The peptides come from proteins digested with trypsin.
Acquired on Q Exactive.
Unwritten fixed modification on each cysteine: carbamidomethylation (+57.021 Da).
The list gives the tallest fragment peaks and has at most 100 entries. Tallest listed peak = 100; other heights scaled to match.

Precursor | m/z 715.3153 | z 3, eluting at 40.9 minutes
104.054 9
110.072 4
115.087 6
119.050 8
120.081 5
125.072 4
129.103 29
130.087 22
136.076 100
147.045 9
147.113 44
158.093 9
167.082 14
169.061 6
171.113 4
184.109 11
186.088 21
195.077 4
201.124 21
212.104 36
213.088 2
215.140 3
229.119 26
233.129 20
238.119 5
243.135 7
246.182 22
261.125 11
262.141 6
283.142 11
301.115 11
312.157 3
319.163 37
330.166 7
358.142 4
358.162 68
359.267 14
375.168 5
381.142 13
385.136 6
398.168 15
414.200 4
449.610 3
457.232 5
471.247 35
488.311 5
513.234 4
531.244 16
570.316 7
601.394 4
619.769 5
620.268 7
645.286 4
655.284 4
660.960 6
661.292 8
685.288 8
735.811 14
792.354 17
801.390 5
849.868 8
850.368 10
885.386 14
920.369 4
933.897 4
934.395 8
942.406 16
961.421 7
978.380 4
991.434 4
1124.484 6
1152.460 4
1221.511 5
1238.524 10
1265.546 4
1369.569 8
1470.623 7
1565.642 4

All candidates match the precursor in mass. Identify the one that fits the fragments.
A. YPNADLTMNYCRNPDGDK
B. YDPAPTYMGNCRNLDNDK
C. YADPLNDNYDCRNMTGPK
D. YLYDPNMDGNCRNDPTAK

A; YPNADLTMNYCRNPDGDK.

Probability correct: 0.99
Fragment annotation: 147.113 -> y1; 262.141 -> y2; 319.163 -> y3; 531.244 -> y5; 645.286 -> y6; 801.390 -> y7; 961.421 -> y8; 1124.484 -> y9; 1238.524 -> y10; 619.769 -> y10^2; 1369.569 -> y11; 685.288 -> y11^2; 1470.623 -> y12; 735.811 -> y12^2; 792.354 -> y13^2; 849.868 -> y14^2; 885.386 -> y15^2; 942.406 -> y16^2; 660.960 -> y17^3; 261.125 -> b2; 375.168 -> b3; 129.103 -> y1-H2O; 130.087 -> y1-NH3; 513.234 -> y5-H2O; 1221.511 -> y10-NH3; 933.897 -> y16-NH3^2; 358.142 -> b3-NH3; 233.129 -> a2; 158.093 -> int. NA-CO; 184.109 -> int. PN-CO; 186.088 -> int. NA; 201.124 -> int. DL-CO; 212.104 -> int. PN; 213.088 -> int. PD; 215.140 -> int. LT; 229.119 -> int. DL; 283.142 -> int. PNA; 301.115 -> int. NAD; 312.157 -> int. DLT-H2O; 330.166 -> int. DLT; 385.136 -> int. PDGD; 398.168 -> int. PNAD; 414.200 -> int. NADL; 104.054 -> imm M; 136.076 -> imm Y; 620.268 -> y10^2 isotope; 661.292 -> y17^3 isotope; 850.368 -> y14^2 isotope; 934.395 -> y16-NH3^2 isotope